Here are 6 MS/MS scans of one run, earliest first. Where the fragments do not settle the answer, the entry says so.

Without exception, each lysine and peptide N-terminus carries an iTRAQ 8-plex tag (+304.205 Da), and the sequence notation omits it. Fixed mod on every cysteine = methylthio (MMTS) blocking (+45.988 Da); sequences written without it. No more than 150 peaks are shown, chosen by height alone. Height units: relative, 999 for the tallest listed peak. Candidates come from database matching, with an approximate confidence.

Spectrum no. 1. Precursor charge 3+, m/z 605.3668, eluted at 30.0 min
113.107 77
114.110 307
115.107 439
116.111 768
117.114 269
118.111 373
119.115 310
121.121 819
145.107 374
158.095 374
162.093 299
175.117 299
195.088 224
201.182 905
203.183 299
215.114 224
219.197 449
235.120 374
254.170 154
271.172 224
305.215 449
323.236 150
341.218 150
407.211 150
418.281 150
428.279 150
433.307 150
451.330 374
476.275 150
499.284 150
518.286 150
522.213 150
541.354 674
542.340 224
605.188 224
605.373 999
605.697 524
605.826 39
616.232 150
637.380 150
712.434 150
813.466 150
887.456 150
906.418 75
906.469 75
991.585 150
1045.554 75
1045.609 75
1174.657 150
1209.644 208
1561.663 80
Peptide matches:
- KGHAVGDIPGVR (confidence 60%)
Assigned peaks:
tag reporter 121.121
tag reporter 116.111
y5 541.354
whole tag 305.215
tag reporter 115.107
y1-NH3 158.095
tag reporter 118.111
tag reporter 119.115
tag reporter 114.110
y1 175.117
tag reporter 117.114
y5(2+) 271.172
b5-H2O(2+) 542.340
b7(2+) 637.380
tag reporter 113.107

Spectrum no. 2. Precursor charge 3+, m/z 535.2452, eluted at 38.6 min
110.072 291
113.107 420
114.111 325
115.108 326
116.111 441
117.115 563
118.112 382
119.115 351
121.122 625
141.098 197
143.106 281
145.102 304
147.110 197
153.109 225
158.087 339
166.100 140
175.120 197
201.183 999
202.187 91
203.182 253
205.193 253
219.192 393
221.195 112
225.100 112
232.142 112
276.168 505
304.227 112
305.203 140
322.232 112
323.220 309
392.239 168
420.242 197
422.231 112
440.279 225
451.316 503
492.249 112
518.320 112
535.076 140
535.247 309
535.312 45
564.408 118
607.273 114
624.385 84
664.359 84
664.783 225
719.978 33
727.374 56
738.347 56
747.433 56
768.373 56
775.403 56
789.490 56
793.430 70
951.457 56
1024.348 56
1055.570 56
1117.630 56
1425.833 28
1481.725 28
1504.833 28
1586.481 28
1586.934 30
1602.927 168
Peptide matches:
- DCMRELDDTR (confidence 90%)
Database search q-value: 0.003 | Stretches of unproven order: C2-D7
Assigned peaks:
tag reporter 121.122
tag reporter 117.115
y2 276.168
tag reporter 116.111
tag reporter 113.107
tag reporter 118.112
tag reporter 119.115
tag reporter 115.108
tag reporter 114.111
precursor(3+) 535.247
b8(2+) 664.783
y1 175.120
b1 420.242
b7(2+) 607.273

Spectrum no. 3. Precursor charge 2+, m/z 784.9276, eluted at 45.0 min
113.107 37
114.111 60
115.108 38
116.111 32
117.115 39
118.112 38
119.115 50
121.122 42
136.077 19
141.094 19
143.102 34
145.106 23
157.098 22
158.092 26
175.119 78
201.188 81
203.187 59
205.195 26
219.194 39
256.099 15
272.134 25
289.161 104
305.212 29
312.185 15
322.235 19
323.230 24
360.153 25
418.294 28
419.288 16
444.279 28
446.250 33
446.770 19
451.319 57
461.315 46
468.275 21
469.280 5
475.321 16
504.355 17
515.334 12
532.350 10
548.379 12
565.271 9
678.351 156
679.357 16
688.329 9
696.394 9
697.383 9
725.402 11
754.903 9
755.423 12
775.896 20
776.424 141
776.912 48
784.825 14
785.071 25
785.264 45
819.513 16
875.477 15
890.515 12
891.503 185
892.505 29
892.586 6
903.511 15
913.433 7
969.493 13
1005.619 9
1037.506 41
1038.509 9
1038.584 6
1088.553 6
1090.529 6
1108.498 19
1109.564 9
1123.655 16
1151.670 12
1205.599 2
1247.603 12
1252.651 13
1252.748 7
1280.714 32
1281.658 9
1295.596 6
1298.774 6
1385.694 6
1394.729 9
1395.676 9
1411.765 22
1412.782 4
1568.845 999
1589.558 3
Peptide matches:
- RAPFDLFENR (confidence 99%)
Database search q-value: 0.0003 | Stretches of unproven order: P3-D5
Assigned peaks:
precursor 1568.845
b5 891.503
y5 678.351
precursor-NH3(2+) 776.424
y2 289.161
y1 175.119
tag reporter 114.111
tag reporter 119.115
b1 461.315
tag reporter 121.122
y8 1037.506
tag reporter 117.115
tag reporter 115.108
tag reporter 118.112
tag reporter 113.107
b5(2+) 446.250
b8 1280.714
tag reporter 116.111
whole tag 305.212
b5 13C 892.505
y1-NH3 158.092
int PFD 360.153
y2-NH3 272.134
a2 504.355
a7 1123.655
y5 13C 679.357
b2-NH3 515.334
b7 1151.670
b2 532.350
y4 565.271
y8 13C 1038.509
b9 1394.729
y9-H2O 1090.529

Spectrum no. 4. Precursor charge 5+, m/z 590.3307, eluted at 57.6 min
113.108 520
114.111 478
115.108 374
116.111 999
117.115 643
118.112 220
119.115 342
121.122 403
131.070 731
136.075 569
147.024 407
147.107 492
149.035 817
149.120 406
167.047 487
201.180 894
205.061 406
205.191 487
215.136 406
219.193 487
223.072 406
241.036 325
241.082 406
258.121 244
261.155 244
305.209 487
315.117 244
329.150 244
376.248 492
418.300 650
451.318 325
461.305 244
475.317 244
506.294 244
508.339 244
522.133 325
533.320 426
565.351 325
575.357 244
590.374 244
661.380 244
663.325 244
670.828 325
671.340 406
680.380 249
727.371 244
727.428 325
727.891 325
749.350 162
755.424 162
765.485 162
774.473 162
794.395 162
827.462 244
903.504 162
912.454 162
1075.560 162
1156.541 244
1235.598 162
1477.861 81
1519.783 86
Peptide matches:
- IDQLEGDHQLIQEALIFDNK (confidence 90%)
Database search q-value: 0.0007 | Stretches of unproven order: G6-D7, H8-Q9, I11-E13, A14-I16
Assigned peaks:
tag reporter 116.111
b1 418.300
tag reporter 117.115
tag reporter 113.108
whole tag 305.209
tag reporter 114.111
b2 533.320
tag reporter 121.122
tag reporter 115.108
tag reporter 119.115
y1 451.318
y2 565.351
b9(2+) 670.828
y3 680.380
b3 661.380
b10(2+) 727.371
y4 827.462
tag reporter 118.112
b4 774.473
b5 903.504
b13(2+) 912.454
b7 1075.560

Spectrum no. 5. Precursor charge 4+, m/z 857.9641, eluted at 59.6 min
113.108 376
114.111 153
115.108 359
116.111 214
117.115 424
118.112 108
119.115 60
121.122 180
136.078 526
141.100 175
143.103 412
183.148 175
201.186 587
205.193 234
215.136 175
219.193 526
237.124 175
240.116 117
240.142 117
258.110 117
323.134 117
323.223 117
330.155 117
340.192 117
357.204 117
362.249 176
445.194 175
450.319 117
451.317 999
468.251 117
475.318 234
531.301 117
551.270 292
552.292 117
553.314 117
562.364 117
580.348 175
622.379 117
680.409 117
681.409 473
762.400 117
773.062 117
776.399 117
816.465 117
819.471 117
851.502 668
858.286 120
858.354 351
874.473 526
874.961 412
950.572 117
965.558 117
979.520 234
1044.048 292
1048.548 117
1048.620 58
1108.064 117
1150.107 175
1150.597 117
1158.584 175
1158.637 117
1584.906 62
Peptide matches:
- GLFYFDNSFRPVPLEQTYVGITEK (confidence 99%)
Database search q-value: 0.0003 | Stretches of unproven order: G1-L2, Y4-R10, P11-V12, G20-I21, T22-E23
Assigned peaks:
y1 451.317
y5 851.502
Y immonium 136.078
b12(2+) 874.473
y3 681.409
tag reporter 117.115
tag reporter 113.108
tag reporter 115.108
b15(2+) 1044.048
b2 475.318
b14(2+) 979.520
tag reporter 116.111
tag reporter 121.122
b17-NH3(2+) 1150.107
b17(2+) 1158.584
tag reporter 114.111
int EQ 258.110
b3 622.379
b10(2+) 776.399
y6 950.572
b16(2+) 1108.064
tag reporter 118.112
y11 1584.906
tag reporter 119.115

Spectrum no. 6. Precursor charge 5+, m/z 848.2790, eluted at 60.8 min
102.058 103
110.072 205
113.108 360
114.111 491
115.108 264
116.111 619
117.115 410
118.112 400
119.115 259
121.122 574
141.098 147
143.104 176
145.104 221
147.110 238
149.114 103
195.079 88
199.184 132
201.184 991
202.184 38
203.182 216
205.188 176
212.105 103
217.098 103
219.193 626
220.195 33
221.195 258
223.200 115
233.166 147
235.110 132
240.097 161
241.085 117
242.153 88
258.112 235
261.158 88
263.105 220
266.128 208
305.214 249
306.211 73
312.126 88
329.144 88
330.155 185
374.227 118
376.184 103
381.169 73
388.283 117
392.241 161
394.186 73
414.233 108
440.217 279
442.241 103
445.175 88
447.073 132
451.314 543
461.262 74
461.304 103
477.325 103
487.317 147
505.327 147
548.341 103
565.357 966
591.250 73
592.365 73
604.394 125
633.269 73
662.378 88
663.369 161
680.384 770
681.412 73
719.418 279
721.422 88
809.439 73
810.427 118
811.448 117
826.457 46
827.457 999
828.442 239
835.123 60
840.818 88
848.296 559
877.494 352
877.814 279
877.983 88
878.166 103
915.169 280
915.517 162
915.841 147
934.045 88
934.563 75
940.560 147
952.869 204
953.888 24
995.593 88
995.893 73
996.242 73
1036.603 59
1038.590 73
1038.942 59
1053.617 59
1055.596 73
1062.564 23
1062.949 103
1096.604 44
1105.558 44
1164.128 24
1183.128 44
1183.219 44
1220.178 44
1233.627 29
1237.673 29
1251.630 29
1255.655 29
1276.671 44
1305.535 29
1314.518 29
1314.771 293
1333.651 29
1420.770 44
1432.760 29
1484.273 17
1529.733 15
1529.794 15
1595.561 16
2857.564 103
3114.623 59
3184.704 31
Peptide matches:
- SIVDYKPNLDLLEQQHQLIQEALIFDNK (confidence 99%)
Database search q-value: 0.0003 | Stretches of unproven order: Y5-K6, P7-D10, L12-L18, Q20-A22
Assigned peaks:
y4 827.457
y2 565.357
y3 680.384
tag reporter 116.111
tag reporter 121.122
y1 451.314
tag reporter 114.111
tag reporter 117.115
tag reporter 118.112
tag reporter 113.108
b10(2+) 877.494
b6 1314.771
b18(3+) 915.169
b4 719.418
tag reporter 115.108
tag reporter 119.115
H immonium 110.072
b19(3+) 952.869
b1 392.241
b2-H2O 487.317
b2 505.327
b3 604.394
y4-NH3 810.427
y4(2+) 414.233
a2 477.325
int IFD 376.184
int QEA 329.144
y3-H2O 662.378
b11(2+) 934.045
y4-H2O 809.439
y6 1053.617
y6-NH3 1036.603
b22 3184.704

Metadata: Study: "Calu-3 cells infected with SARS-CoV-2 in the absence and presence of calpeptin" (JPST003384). Species: Homo sapiens. The digest was prepared with trypsin. Measured on TripleTOF 5600.